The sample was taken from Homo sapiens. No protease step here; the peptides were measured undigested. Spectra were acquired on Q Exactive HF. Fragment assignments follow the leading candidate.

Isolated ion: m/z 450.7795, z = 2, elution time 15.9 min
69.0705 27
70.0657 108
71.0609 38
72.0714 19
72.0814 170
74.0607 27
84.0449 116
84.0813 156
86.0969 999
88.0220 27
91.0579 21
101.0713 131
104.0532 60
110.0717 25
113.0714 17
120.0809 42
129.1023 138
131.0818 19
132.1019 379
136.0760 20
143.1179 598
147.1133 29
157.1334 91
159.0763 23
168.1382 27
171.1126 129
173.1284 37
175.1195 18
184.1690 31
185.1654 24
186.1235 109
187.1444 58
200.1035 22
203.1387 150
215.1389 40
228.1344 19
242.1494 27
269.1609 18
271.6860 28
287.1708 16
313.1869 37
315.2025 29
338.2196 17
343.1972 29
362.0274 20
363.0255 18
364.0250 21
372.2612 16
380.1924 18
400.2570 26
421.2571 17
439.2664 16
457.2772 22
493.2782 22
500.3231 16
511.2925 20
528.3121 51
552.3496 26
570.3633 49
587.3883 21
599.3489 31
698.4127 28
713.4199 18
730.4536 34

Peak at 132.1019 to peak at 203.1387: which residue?
Observed difference: 71.0368. Matching residue: alanine (A). Residue mass: 71.0371.

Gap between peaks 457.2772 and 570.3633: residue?
The difference is 113.0861, which corresponds to leucine or isoleucine (L/I), residue mass 113.0841.

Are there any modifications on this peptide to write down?
No, none to report.

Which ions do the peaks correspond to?
132.1019	y1+ +I
203.1387	y2+ +A
730.4536	y7+
171.1126	b2+ +GL
228.1344	b3+ +G
457.2772	b5+ +KT
570.3633	b6+ +I
698.4127	b7+ +Q
313.1869	y3-H2O+
713.4199	y7-NH3+
338.2196	b4-H2O+
439.2664	b5-H2O+
552.3496	b6-H2O+
143.1179	a2+
186.1235	GK internal
187.1444	TI-CO internal
200.1035	QA internal
215.1389	TI internal
242.1494	IQ internal
269.1609	GKT-H2O internal
287.1708	GKT internal
343.1972	TIQ internal
400.2570	LGKT internal
74.0607	imm T
84.0449	imm Q-NH3
84.0813	imm K-NH3
86.0969	imm L/I
101.0713	imm Q

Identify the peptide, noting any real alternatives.
GLGKTIQAI, probability 98%

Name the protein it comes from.
SWI/SNF-related matrix-associated actin-dependent regulator of chromatin subfamily A containing DEAD/H box 1 (SMARCAD1, Q9H4L7), residues 525 to 533 (not unique: other genes encoding it, 2).

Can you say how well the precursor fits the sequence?
The m/z calculates to 450.7793, so the error is +0.5 ppm.

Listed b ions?
b2, b3, b5, b6 and b7.

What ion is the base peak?
m/z 86.0969 is labelled imm L/I, which refers to the immonium ion of leucine or isoleucine.